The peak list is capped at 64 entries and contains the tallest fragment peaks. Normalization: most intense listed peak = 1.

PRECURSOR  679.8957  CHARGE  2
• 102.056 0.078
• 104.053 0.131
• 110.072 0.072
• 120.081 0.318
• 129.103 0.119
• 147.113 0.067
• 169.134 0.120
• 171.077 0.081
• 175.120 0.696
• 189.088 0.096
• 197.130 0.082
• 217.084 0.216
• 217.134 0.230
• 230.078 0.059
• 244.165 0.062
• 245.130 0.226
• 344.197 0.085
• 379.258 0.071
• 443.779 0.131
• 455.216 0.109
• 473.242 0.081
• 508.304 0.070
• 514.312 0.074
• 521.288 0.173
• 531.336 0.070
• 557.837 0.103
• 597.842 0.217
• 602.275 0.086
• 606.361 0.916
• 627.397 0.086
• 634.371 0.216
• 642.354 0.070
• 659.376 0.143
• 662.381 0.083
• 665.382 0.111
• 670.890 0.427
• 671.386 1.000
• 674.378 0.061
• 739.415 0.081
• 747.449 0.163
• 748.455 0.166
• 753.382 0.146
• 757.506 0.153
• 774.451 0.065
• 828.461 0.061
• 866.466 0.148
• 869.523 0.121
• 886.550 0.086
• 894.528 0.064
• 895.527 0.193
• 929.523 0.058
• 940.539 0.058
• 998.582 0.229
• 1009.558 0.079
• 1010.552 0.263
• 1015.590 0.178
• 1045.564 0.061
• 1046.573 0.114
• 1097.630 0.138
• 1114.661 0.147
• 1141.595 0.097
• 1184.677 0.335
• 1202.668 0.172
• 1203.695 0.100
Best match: FPVEELLSLRR (confidence 99%)
Formula: C62H103N17O17
Theoretical neutral mass: 1357.7718 Da
Bond coverage: 7 of 10
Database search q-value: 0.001
Cleavage: one end was not made by the enzyme
Residues whose order the peaks leave open: S8-R10
Fragment ions: 102.06 imm(E), 120.08 imm(F), 169.13 internal PV-CO, 175.12 y(1), 197.13 internal PV, 217.13 a(2), 245.13 b(2), 344.20 b(3), 379.26 y(6) 2+, 443.78 y(7) 2+, 455.22 internal PVEE, 473.24 b(4), 508.30 y(8) 2+, 514.31 y(4)-NH3, 531.34 y(4), 557.84 y(9) 2+, 597.84 y(10)-NH3 2+, 602.28 b(5), 606.36 y(10) 2+, 627.40 y(5)-NH3, 670.89 precursor-H2O 2+, 671.39 precursor-NH3 2+, 757.51 y(6), 828.46 b(7), 869.52 y(7)-NH3, 886.55 y(7), 998.58 y(8)-NH3, 1010.55 b(9)-H2O, 1015.59 y(8), 1097.63 y(9)-NH3, 1114.66 y(9), 1184.68 b(10)

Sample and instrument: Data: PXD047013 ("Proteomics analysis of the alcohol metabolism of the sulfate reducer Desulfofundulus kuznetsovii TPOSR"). Source organism: Desulfofundulus sp. TPOSR. Experimental condition: strain: TPOSR (DSM 110707); genome: GCF_011393055.1; material: cells; treatment: lactate (20 mM) as electron donor; time: mid-exponential phase. For digestion, trypsin was used. Run on Orbitrap Exploris 480, fragmented with HCD.